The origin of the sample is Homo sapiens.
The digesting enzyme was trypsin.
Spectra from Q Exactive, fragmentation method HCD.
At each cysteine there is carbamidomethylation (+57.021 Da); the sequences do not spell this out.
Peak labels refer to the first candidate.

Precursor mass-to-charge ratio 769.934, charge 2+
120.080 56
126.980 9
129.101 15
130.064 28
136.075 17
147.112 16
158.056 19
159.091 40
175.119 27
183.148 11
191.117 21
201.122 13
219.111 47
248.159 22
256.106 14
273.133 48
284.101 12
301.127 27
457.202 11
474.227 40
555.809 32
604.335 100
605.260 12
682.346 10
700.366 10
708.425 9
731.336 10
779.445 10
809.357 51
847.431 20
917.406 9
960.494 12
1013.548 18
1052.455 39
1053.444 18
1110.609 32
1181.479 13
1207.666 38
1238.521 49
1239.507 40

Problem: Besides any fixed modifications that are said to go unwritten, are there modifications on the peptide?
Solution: None to report.

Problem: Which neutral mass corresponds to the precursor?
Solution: 1537.853 Da, where the mass equals 2 times (m/z − 1.00728).

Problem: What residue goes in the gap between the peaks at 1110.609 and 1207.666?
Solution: The spacing of 97.057 matches proline (P), whose residue mass is 97.053.

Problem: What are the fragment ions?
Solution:
- 147.11: y1 +K
- 248.16: y2 +T
- 708.43: y6
- 1110.61: y10
- 555.81: y10²⁺
- 1207.67: y11 +P
- 604.34: y11²⁺
- 219.11: b2 +FA
- 129.10: y1-H2O
- 191.12: a2
- 120.08: imm. F

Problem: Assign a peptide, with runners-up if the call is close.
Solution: FAIPPSFASIFLTK, 0.99

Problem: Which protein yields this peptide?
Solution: Immunoglobulin heavy constant mu (IGHM, P01871), residues 225 to 238 (shared; other genes: 1).